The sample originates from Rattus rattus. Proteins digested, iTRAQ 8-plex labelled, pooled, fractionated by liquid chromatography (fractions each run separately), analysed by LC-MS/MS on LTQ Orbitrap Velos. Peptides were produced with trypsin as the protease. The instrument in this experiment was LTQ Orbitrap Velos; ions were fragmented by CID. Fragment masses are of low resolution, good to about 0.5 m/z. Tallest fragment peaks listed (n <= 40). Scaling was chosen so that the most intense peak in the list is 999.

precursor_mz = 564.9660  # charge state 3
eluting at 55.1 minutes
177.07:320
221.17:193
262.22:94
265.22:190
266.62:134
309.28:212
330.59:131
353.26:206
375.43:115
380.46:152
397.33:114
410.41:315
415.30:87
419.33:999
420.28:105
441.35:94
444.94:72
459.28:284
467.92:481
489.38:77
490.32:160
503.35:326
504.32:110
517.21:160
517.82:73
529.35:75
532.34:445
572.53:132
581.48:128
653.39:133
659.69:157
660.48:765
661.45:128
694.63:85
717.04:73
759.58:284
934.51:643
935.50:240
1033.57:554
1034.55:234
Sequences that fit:
1. (+304.21)-NIQVDS(-18.01)PYDISR | 60%
2. (+304.21)-NIQVD(-18.01)SPYDISR | 25%
Localization is not certain.
Protein match: Dolichyl-diphosphooligosaccharide--protein glycosyltransferase subunit 1 (Rpn1, P07153)
Protein positions: 378-389
Measured neutral mass: 1691.876 Da
Peaks accounted for, taking the likeliest candidate:
177.07:320 [unassigned]
221.17:193 [unassigned]
262.22:94 [y2]
265.22:190 [unassigned]
266.62:134 [unassigned]
309.28:212 [unassigned]
330.59:131 [unassigned]
353.26:206 [unassigned]
375.43:115 [y3]
380.46:152 [b4^2]
397.33:114 [unassigned]
410.41:315 [y7^2]
415.30:87 [unassigned]
419.33:999 [b1]
420.28:105 [b1+i]
441.35:94 [unassigned]
444.94:72 [unassigned]
459.28:284 [unassigned]
467.92:481 [y8^2]
489.38:77 [unassigned]
490.32:160 [y4]
503.35:326 [unassigned]
504.32:110 [unassigned]
517.21:160 [y9^2]
517.82:73 [unassigned]
529.35:75 [unassigned]
532.34:445 [b2]
572.53:132 [y10-H2O^2]
581.48:128 [y10^2]
653.39:133 [y5]
659.69:157 [unassigned]
660.48:765 [b3]
661.45:128 [b3+i]
694.63:85 [unassigned]
717.04:73 [unassigned]
759.58:284 [b4]
934.51:643 [y8]
935.50:240 [y8+i]
1033.57:554 [y9]
1034.55:234 [y9+i]